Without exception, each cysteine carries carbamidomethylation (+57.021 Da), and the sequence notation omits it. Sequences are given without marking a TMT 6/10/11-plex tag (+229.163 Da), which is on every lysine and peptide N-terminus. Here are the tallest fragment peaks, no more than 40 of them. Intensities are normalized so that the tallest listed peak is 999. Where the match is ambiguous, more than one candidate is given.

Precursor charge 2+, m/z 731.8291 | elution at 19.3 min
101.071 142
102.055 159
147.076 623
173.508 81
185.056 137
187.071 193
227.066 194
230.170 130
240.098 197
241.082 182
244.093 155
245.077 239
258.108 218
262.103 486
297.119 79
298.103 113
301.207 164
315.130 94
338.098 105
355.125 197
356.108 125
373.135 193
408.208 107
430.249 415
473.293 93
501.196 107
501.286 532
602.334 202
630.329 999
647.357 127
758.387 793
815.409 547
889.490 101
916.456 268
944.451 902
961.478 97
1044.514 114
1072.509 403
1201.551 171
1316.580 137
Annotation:
  147.076 y(1) +Q
  262.103 y(2) +D
  301.207 b(1) +A
  430.249 b(2) +E
  501.286 b(3) +A
  630.329 b(4) +E
  758.387 b(5) +Q
  815.409 b(6) +G
  944.451 b(7) +E
  1072.509 b(8) +Q
  1201.551 b(9) +E
  1316.580 b(10) +D
  244.093 y(2)-H2O
  245.077 y(2)-NH3
  373.135 y(3)-H2O
  501.196 y(4)-H2O
  473.293 a(3)
  602.334 a(4)
  916.456 a(7)
  1044.514 a(8)
  187.071 int(GE)
  240.098 int(EQ-H2O)
  258.108 int(EQ)
  297.119 int(EQG-H2O)
  315.130 int(EQG)
  101.071 Q immonium
  102.055 E immonium
  230.170 intact tag
Proposed peptide: AEAEQGEQEDQ
ID confidence: very strong, 99%
PTMs: only the fixed ones
Chemical formula: C55[13C]4H92N15[15N]O27
Calculated monoisotopic mass: 1461.6422 Da
Error: +1.0 ppm
Backbone bonds with an ion: 10 of 10
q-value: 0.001
Source protein: Coiled-coil domain-containing protein 8 (CCDC8, Q9H0W5)
Peptide ends: one end was not made by the enzyme
Order not fixed by the main ion series: none

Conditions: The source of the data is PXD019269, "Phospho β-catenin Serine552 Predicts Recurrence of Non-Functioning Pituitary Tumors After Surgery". Species sampled: Homo sapiens. SDS lysis of frozen tumour tissue, pooling per subgroup, trypsin digestion, TMT 4-plex labelling, basic pH RP fractionation into 12 fractions, TiO2 phosphopeptide enrichment; nanoLC-MS/MS on Orbitrap Fusion/Velos, HCD, data-dependent. Sample details: material: pituitary tumour tissue; clinical group: non-functioning pituitary tumour; extract: TiO2 phosphopeptide enrichment; tmt channels: non-invasive/non-recurrent (126), invasive (127, 129), recurrent (130); fraction: bRPLC fraction 7. Digest: trypsin. Fragmentation technique: HCD.